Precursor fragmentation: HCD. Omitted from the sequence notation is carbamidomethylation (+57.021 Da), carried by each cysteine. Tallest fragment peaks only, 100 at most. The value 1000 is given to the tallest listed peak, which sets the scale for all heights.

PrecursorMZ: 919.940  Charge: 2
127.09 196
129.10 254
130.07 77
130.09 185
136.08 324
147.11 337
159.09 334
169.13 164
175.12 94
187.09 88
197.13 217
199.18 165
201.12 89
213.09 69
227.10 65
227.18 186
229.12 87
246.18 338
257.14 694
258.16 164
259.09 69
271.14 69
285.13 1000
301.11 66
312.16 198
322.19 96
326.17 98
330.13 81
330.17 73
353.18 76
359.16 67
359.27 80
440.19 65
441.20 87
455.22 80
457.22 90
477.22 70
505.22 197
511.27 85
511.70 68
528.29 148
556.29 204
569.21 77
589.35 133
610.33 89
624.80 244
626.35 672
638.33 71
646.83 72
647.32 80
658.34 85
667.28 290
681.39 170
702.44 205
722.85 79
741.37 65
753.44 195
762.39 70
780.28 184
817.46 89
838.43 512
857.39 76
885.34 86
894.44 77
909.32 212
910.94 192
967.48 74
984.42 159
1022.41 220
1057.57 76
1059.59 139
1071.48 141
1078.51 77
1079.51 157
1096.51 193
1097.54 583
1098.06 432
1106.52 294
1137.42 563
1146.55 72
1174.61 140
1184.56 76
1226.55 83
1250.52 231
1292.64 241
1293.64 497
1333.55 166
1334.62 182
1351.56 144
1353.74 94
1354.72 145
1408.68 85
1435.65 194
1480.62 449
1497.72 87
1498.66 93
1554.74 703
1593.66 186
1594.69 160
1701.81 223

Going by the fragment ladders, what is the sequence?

The precursor sits at m/z 919.940 with charge 2+, so the neutral mass is 1837.865 Da.

y ladder (C-terminus first), start = water + proton (19.018):
y1 147.11: +128.09 = K
y2 246.18: +99.07 = V
y3 359.27: +113.09 = L/I
y5 589.35: +230.08 = possibly E + T
y6 702.44: +113.09 = L/I
y7 817.46: +115.02 = D
y9 1059.59: +242.13 = possibly E + L/I, or K + N
y10 1174.61: +115.02 = D
y12 1497.72: +323.11 = possibly C(+57.02) + Y
y13 1554.74: +57.02 = G
y14 1701.81: +147.07 = F
The gap from the last y ion to the whole peptide (MH+) is 137.06, which corresponds to H

b ladder as read from the N-terminus, with a proton (1.007) as the base:
b2 285.13: +284.12 = possibly F + H
b4 505.22: +220.09 = possibly G + Y
b6 780.28: +275.06 = possibly C(+57.02) + D
b7 909.32: +129.04 = E
b8 1022.41: +113.09 = L/I
b9 1137.42: +115.01 = D
b10 1250.52: +113.10 = L/I
b11 1351.56: +101.04 = T

The complement of y 1497.72 lies 163.06 from b 505.22: Y
The complement of y 1174.61 lies 160.05 from b 505.22: C(+57.02)
The complement of y 359.27 lies 129.05 from b 1351.56: E

The peptide that matches is HFGYCDEIDLTELVK, with a calculated mass of 1837.856 Da. The masses do not tell L from I, so that choice is not read from the ladders.

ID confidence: 0.99
Peak labels: 147.11 = y1, 246.18 = y2, 359.27 = y3, 589.35 = y5, 702.44 = y6, 817.46 = y7, 1059.59 = y9, 1174.61 = y10, 1497.72 = y12, 1554.74 = y13, 1701.81 = y14, 285.13 = b2, 505.22 = b4, 780.28 = b6, 909.32 = b7, 1022.41 = b8, 511.70 = b8^2, 1137.42 = b9, 569.21 = b9^2, 1250.52 = b10, 1351.56 = b11, 1480.62 = b12, 1593.66 = b13, 129.10 = y1-18, 130.09 = y1-17, 1333.55 = b11-18, 667.28 = b11-18^2, 257.14 = a2, 910.94 = p-18^2, 201.12 = int. ID-28, 229.12 = int. ID, 312.16 = int. DLT-18, 330.17 = int. DLT, 136.08 = immonium Y